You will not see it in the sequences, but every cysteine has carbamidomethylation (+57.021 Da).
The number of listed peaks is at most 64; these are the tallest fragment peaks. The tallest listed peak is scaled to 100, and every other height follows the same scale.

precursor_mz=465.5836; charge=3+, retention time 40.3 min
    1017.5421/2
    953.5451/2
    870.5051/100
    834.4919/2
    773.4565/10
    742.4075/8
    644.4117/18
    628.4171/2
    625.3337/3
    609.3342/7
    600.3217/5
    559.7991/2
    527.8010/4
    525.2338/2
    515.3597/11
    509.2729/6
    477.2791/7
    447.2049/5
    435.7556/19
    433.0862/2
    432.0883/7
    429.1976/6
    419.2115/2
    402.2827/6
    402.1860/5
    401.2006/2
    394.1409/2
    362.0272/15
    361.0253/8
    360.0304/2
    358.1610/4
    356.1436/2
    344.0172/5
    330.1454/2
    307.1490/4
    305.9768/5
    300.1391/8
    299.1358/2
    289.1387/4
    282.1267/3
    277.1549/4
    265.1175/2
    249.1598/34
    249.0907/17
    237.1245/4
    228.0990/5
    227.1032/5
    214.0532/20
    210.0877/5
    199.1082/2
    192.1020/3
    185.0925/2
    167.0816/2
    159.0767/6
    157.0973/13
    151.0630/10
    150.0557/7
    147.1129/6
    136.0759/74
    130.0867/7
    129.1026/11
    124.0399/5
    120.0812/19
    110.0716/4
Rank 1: LYTM[Oxidation]PEEIRVK
Match confidence: confident
PTMs: oxidation on M4; Precursor error: +1.0 ppm; Matched intensity: 59%; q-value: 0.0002; Protein match: Stage IV sporulation protein A (spoIVA, Q182W3); Taxon: Clostridioides difficile; Order not fixed by the main ion series: L1-Y2, E7-I8, R9-V10
Explained peaks:
m/z 129.1026: y1-H2O
m/z 130.0867: y1-NH3
m/z 136.0759: imm(Y)
m/z 147.1129: y1
m/z 199.1082: int PE-CO
m/z 227.1032: int PE
m/z 237.1245: int YT-CO
m/z 249.0907: int TM[Oxidation]
m/z 249.1598: a2
m/z 265.1175: int YT
m/z 277.1549: b2
m/z 356.1436: int PEE
m/z 402.2827: y3
m/z 435.7556: y7^2
m/z 509.2729: y8^2
m/z 525.2338: b4
m/z 527.8010: y9-CH4SO^2
m/z 559.7991: y9^2
m/z 625.3337: int PEEIR
m/z 644.4117: y5
m/z 773.4565: y6
m/z 870.5051: y7
m/z 953.5451: y8-CH4SO
m/z 1017.5421: y8

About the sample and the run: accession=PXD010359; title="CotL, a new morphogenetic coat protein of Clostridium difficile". The sample was prepared from Clostridioides difficile 630. Experimental condition: strain: 630; material: spores; extract: total spore proteins, urea 8 M. Protease for the digest: trypsin. Measured on Q Exactive HF (HCD).